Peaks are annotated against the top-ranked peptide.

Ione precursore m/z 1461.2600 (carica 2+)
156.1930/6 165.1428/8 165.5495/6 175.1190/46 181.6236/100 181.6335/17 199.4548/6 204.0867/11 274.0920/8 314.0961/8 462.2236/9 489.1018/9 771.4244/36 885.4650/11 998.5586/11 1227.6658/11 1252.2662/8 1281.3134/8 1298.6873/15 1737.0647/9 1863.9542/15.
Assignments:
ion	m/z
y4	462.2236
y7	771.4244
y8	885.4650
y9	998.5586
y11	1227.6658
y12	1298.6873
y17	1863.9542
Possible peptides: {"LLMSDGLNTLSSFMLATQLNPLVEGEK": "90%"}
PTMs: none | Chemical formula: C128H213N31O42S2 | Calculated mass: 2920.4926 Da | Intensity explained: 30% | Cleavages seen: 7 of 26 | Protein match: Replication protein A subunit (Rpa1, A0A8C2LNG9) | Position in protein: 44-70 | Residues the ladder does not order: L1-L10, S11-L15, T17-Q18, P21-V23, E24-K27

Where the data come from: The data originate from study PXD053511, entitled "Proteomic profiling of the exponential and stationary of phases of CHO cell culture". The sample was sourced from Cricetulus griseus. Cells treated briefly with cycloheximide, pelleted, RIPA lysis with sonication, semi-automated SP3 tryptic digestion; nano-LC C18 (50 cm PepMap) 140 min gradient, Orbitrap Eclipse positive-mode DDA with HCD, Orbitrap MS2. The sample: strain: CHO-K1GS (non-antibody producing); material: cell pellet; medium: CD FortiCHO with 4 mM L-glutamine; treatment: cycloheximide before harvest; dose: 100 µg/ml for 5 min; time: 96 h (exponential phase). For digestion, trypsin was used. Acquisition: HCD on Orbitrap Eclipse.